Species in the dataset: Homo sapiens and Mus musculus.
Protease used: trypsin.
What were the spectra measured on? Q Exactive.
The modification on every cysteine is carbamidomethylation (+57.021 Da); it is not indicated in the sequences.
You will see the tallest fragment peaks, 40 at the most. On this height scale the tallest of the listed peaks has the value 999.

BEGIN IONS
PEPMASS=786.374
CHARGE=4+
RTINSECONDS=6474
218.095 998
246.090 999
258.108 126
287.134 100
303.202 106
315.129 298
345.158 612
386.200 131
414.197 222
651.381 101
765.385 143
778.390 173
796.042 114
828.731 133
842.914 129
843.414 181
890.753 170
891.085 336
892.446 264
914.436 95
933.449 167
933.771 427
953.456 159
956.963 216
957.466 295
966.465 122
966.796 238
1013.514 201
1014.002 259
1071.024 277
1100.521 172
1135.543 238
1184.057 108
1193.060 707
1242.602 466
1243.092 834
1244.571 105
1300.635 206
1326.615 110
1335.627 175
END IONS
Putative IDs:
  NMVGAGEVDEDLEVETKEECEKYGKVGK, 0.99
Modified residues: only the fixed ones | Monoisotopic mass: 3141.4482 Da | Bond coverage: 15 of 27 | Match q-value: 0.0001 | Measured neutral mass: 3141.467 Da
Fragment annotation:
| m/z | ion |
|---|---|
| 303.202 | y3 |
| 651.381 | y6 |
| 778.390 | y13^2 |
| 842.914 | y14^2 |
| 892.446 | y15^2 |
| 956.963 | y16^2 |
| 1013.514 | y17^2 |
| 1071.024 | y18^2 |
| 1135.543 | y19^2 |
| 1193.060 | y20^2 |
| 1242.602 | y21^2 |
| 828.731 | y21^3 |
| 1335.627 | y23^2 |
| 890.753 | y23^3 |
| 914.436 | y24^3 |
| 933.449 | y25^3 |
| 966.465 | y26^3 |
| 246.090 | b2 |
| 345.158 | b3 |
| 1184.057 | y20-H2O^2 |
| 218.095 | a2 |
| 258.108 | internal AGE |
| 315.129 | internal GAGE |
| 843.414 | y14^2+i |
| 891.085 | y23^3+i |
| 957.466 | y16^2+i |
| 966.796 | y26^3+i |